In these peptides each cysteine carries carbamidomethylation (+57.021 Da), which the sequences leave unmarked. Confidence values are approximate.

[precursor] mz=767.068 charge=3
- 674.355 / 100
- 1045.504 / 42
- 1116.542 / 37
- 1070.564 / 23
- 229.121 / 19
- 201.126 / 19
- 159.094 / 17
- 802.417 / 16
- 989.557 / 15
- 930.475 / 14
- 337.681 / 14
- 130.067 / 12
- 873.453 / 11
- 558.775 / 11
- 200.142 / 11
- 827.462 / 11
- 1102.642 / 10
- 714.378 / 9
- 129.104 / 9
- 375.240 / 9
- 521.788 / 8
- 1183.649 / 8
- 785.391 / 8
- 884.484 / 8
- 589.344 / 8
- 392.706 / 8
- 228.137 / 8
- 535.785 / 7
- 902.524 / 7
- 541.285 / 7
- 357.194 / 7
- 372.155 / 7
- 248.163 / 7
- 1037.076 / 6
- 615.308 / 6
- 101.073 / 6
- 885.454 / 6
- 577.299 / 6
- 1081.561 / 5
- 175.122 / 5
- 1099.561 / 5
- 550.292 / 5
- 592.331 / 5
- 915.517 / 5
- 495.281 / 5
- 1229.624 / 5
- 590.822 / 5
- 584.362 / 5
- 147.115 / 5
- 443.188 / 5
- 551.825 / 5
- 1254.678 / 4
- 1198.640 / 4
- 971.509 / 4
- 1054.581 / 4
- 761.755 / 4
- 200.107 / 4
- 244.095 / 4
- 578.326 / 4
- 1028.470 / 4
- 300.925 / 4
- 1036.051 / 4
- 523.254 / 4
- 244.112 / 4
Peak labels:
175.122 y1
375.240 y3
577.299 y5
674.355 y6
337.681 y6²⁺
802.417 y7
873.453 y8
930.475 y9
1045.504 y10
523.254 y10²⁺
1116.542 y11
558.775 y11²⁺
1229.624 y12
971.509 y18²⁺
229.121 b2
615.308 b5
714.378 b6
827.462 b7
884.484 b8
1070.564 b9
535.785 b9²⁺
1183.649 b10
592.331 b10²⁺
1254.678 b11
785.391 y7-NH3
392.706 y7-H2O²⁺
1028.470 y10-NH3
201.126 a2
200.107 int. AQ
244.095 int. AN(+0.98)G
244.112 int. GW
357.194 int. LGW
372.155 int. N(+0.98)GAQ
101.073 immonium Q
159.094 immonium W
Proposed sequence: VEEEKVLGWLAN(+0.98)GAQPSDTVR
Probability: 99%
Mods: deamidation on N12 | Calculated mass: 2298.1492 Da | Share of listed intensity explained: 71% | Bonds covered: 16 of 20 | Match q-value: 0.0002 | Protein: Small ribosomal subunit protein bS16 (rpsP, A0AAW9K9C2) | Species: Carnobacterium maltaromaticum | Neutral mass: 2298.182 Da | Order taken from the database: V1-E2, E4-K5, S17-D18, T19-V20

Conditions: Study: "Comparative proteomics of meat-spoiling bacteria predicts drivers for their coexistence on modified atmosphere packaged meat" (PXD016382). Experimental condition: material: bacterial cells; medium: meat simulation medium; time: exponential growth phase. Proteins were subjected to digestion with trypsin. Instrument and fragmentation method: Q Exactive HF-X, HCD.